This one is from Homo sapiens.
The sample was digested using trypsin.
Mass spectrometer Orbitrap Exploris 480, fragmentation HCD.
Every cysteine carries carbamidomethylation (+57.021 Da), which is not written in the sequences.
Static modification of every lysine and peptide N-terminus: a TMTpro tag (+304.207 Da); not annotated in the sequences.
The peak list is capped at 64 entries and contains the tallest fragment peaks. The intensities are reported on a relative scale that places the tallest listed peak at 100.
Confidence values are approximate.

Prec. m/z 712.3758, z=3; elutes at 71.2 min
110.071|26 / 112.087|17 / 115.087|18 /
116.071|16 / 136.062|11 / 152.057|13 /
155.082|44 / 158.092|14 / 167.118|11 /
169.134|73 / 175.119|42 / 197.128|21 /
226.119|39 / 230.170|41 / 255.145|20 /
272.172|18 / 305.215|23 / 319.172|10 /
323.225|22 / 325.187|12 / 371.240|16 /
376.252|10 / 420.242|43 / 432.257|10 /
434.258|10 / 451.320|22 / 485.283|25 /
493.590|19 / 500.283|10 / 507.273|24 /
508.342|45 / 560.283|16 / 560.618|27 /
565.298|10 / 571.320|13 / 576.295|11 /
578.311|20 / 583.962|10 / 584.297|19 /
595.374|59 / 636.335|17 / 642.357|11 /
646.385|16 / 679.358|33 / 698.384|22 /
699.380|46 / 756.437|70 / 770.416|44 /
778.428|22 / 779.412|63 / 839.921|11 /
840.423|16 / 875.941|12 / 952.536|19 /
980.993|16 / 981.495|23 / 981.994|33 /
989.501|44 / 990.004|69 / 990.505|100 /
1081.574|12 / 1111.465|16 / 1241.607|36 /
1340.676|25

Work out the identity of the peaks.
175.119 = y_1+; 319.172 = y_3+; 432.257 = y_4+; 756.437 = y_7+; 485.283 = y_9++; 779.412 = y_14++; 376.252 = b_1+; 578.311 = b_3+; 679.358 = b_4+; 778.428 = b_5+; 158.092 = y_1-NH3+; 642.357 = y_6-NH3+; 952.536 = y_9-NH3+; 1081.574 = y_10-NH3+; 1241.607 = y_11-NH3+; 1340.676 = y_12-NH3+; 325.187 = internal-PQV; 112.087 = imm(R-NH3); 305.215 = intact tag

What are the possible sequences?
1) ASDTVVCEGRPQVLSGR (confident)

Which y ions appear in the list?
y1, y3, y4, y7, y9 and y14.

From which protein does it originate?
Membrane-associated phosphatidylinositol transfer protein 1 (PITPNM1, O00562), residues 922 to 938.